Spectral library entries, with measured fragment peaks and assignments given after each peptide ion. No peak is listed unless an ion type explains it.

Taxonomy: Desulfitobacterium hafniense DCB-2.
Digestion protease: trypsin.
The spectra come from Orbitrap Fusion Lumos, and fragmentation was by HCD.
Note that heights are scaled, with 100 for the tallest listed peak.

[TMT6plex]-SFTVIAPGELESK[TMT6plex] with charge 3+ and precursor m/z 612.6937
m/z 120.082: 20 = imm(F)
m/z 230.172: 88 = whole tag
m/z 284.126: 52 = int(PGE)
m/z 317.205: 11 = b1
m/z 376.279: 100 = y1
m/z 397.211: 8 = int(PGEL)
m/z 463.312: 70 = y2
m/z 464.275: 11 = b2
m/z 547.312: 11 = b3-H2O
m/z 565.323: 53 = b3
m/z 592.355: 55 = y3
m/z 636.397: 19 = a4
m/z 646.382: 14 = b4-H2O
m/z 664.392: 97 = b4
m/z 705.440: 24 = y4
m/z 777.477: 65 = b5
m/z 834.484: 7 = y5
m/z 848.514: 40 = b6
m/z 891.506: 24 = y6
m/z 988.558: 23 = y7
Chance of being right: 99%

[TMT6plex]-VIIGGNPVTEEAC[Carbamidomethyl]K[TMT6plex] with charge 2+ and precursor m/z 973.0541
m/z 169.135: 5 = int(PV-CO)
m/z 197.130: 3 = int(PV)
m/z 229.095: 2 = int(GGN)
m/z 230.172: 100 = whole tag
m/z 280.168: 3 = int(PVT-H2O)
m/z 298.178: 3 = int(PVT)
m/z 301.246: 44 = a1
m/z 329.241: 81 = b1
m/z 342.179: 2 = int(IGGN)
m/z 360.143: 2 = int(TEE)
m/z 376.279: 17 = y1
m/z 414.331: 11 = a2
m/z 427.222: 3 = int(PVTE)
m/z 442.326: 61 = b2
m/z 527.416: 5 = a3
m/z 536.311: 21 = y2
m/z 555.411: 20 = b3
m/z 556.265: 3 = int(PVTEE)
m/z 607.348: 22 = y3
m/z 612.433: 10 = b4
m/z 627.302: 3 = int(PVTEEA)
m/z 669.455: 10 = b5
m/z 718.381: 2 = y4-H2O
m/z 736.391: 13 = y4
m/z 755.503: 11 = a6
m/z 783.498: 30 = b6
m/z 865.435: 8 = y5
m/z 880.553: 3 = b7
m/z 966.483: 19 = y6
m/z 979.620: 4 = b8
m/z 1065.552: 3 = y7
m/z 1144.596: 2 = y8-H2O
m/z 1145.595: 2 = y8-H2O iso1
m/z 1162.605: 18 = y8
m/z 1163.608: 26 = y8 iso1
m/z 1338.754: 2 = b11
m/z 1339.758: 4 = b11 iso1
m/z 1390.693: 6 = y11
m/z 1503.776: 3 = y12
Chance of being right: 99%

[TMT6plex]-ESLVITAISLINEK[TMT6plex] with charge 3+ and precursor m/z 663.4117
m/z 145.098: 4 = int(TA-CO)
m/z 173.093: 5 = int(TA)
m/z 173.130: 6 = int(SL-CO)
m/z 183.114: 3 = int(SL-H2O)
m/z 201.125: 5 = int(SL)
m/z 228.136: 2 = int(IN)
m/z 230.172: 24 = whole tag
m/z 254.152: 9 = int(AIS-H2O)
m/z 272.163: 3 = int(AIS)
m/z 359.216: 5 = b1
m/z 376.279: 34 = y1
m/z 446.249: 9 = b2
m/z 487.311: 5 = y2-H2O
m/z 505.322: 22 = y2
m/z 531.338: 5 = a3
m/z 559.333: 42 = b3
m/z 602.340: 8 = y3-NH3
m/z 619.366: 72 = y3
m/z 630.407: 5 = a4
m/z 658.402: 100 = b4
m/z 715.426: 4 = y4-NH3
m/z 732.450: 41 = y4
m/z 771.487: 51 = b5
m/z 828.511: 5 = y5-NH3
m/z 845.535: 12 = y5
m/z 854.524: 26 = b6-H2O
m/z 872.535: 28 = b6
m/z 914.558: 2 = y6-H2O
m/z 915.543: 3 = y6-NH3
m/z 925.562: 17 = b7-H2O
m/z 932.567: 22 = y6
m/z 943.572: 26 = b7
m/z 1045.652: 3 = y7
m/z 1056.655: 4 = b8
m/z 1125.679: 18 = b9-H2O
m/z 1143.687: 2 = b9
m/z 1144.692: 3 = b9 iso1
Chance of being right: 99%

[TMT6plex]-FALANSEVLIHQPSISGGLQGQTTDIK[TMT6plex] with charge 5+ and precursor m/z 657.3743
m/z 101.072: 10 = imm(Q)
m/z 102.056: 7 = imm(E)
m/z 110.072: 27 = imm(H)
m/z 184.073: 8 = int(NS-H2O)
m/z 185.093: 12 = int(PS)
m/z 186.089: 23 = int(AN)
m/z 201.125: 9 = int(SI)
m/z 202.084: 14 = int(NS)
m/z 217.083: 12 = int(SE)
m/z 230.172: 34 = whole tag
m/z 251.152: 7 = int(IH)
m/z 266.127: 30 = int(HQ)
m/z 315.169: 8 = int(ISGG)
m/z 349.247: 7 = a1
m/z 364.237: 8 = int(LIH)
m/z 376.279: 100 = y1
m/z 377.242: 19 = b1
m/z 379.212: 11 = int(IHQ)
m/z 420.284: 7 = a2
m/z 448.280: 55 = b2
m/z 489.364: 81 = y2
m/z 492.297: 10 = int(LIHQ)
m/z 533.369: 9 = a3
m/z 561.365: 81 = b3
m/z 604.392: 59 = y3
m/z 632.402: 61 = b4
m/z 705.440: 42 = y4
m/z 712.916: 6 = b11^2
m/z 746.446: 30 = b5
m/z 776.944: 17 = b12^2
m/z 806.489: 36 = y5
m/z 815.467: 13 = b6-H2O
m/z 833.479: 10 = b6
m/z 859.981: 7 = b14-H2O^2
m/z 860.482: 9 = b14-NH3^2
m/z 917.529: 7 = y6-NH3
m/z 934.531: 6 = a7
m/z 945.498: 8 = b7-NH3
m/z 962.523: 31 = b7
m/z 973.558: 7 = y7-H2O
m/z 991.567: 19 = y7
m/z 1017.562: 7 = b18-NH3^2
m/z 1044.567: 6 = b8-NH3
m/z 1061.592: 18 = b8
m/z 1174.677: 17 = b9
m/z 1287.760: 14 = b10
m/z 1288.763: 17 = b10 iso1
Chance of being right: 99%

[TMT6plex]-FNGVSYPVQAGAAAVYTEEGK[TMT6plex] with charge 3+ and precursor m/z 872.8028
m/z 101.072: 5 = imm(Q)
m/z 136.077: 24 = imm(Y)
m/z 169.135: 13 = int(PV-CO)
m/z 197.130: 15 = int(PV)
m/z 200.105: 15 = int(QA)
m/z 230.172: 44 = whole tag
m/z 271.142: 5 = int(NGV)
m/z 325.190: 32 = int(PVQ)
m/z 376.279: 20 = y1
m/z 377.242: 7 = b1
m/z 396.227: 4 = int(PVQA)
m/z 433.302: 32 = y2
m/z 453.251: 5 = int(PVQAG)
m/z 544.338: 8 = y3-H2O
m/z 548.308: 7 = b3
m/z 562.345: 21 = y3
m/z 619.383: 12 = a4
m/z 647.377: 18 = b4
m/z 691.388: 18 = y4
m/z 716.400: 19 = b5-H2O
m/z 734.410: 37 = b5
m/z 792.437: 27 = y5
m/z 851.466: 7 = y15-H2O^2
m/z 869.480: 23 = a6
m/z 879.464: 29 = b6-H2O
m/z 897.474: 100 = b6
m/z 955.501: 40 = y6
m/z 1054.572: 18 = y7
m/z 1065.606: 7 = a8
m/z 1093.597: 31 = b8
m/z 1125.606: 8 = y8
m/z 1196.644: 8 = y9
m/z 1221.656: 6 = b9
Chance of being right: 99%